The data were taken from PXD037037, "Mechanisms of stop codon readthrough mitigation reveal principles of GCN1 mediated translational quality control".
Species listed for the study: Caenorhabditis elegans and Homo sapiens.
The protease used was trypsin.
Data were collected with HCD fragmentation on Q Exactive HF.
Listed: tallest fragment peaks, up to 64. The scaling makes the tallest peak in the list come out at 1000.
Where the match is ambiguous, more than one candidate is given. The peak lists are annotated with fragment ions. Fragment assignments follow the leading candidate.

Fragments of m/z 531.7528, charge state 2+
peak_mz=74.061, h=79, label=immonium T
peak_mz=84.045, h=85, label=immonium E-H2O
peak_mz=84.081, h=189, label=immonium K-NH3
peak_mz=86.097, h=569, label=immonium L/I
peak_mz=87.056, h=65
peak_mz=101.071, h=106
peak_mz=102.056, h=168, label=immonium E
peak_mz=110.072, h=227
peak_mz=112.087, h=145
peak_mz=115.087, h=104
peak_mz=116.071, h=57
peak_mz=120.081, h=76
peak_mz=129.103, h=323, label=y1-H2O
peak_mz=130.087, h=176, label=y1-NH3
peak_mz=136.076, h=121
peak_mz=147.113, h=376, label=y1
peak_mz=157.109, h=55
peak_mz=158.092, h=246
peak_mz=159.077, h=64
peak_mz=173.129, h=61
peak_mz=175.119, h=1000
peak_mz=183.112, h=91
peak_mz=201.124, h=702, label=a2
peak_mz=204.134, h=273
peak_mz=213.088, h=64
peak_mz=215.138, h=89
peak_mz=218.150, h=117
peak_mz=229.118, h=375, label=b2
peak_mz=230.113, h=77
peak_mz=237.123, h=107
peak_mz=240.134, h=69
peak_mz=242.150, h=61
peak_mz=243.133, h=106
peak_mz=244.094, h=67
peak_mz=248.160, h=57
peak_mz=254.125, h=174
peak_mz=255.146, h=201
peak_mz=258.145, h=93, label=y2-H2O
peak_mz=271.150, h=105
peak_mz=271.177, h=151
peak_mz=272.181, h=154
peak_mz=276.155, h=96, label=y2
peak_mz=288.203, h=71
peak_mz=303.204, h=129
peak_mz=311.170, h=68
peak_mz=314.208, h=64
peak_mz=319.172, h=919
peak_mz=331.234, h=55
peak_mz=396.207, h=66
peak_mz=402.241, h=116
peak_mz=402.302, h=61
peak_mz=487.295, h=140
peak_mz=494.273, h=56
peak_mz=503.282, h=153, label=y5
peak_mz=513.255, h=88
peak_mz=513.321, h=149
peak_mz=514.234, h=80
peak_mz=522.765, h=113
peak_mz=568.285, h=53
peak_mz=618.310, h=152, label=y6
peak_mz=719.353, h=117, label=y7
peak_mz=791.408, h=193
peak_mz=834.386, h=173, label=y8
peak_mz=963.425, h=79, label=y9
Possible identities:
- VEDTN[Deamidated]GGIEK - confident
Formula: C43H71N11O20
Monoisotopic mass: 1061.4877 Da
Share of listed intensity explained: 37%
Bond coverage: 7 of 9
Protein: WD_REPEATS_REGION domain-containing protein (pwp-1, Q9NAQ2)
Organism: Caenorhabditis elegans
Order not shown by the fragments: G6-I8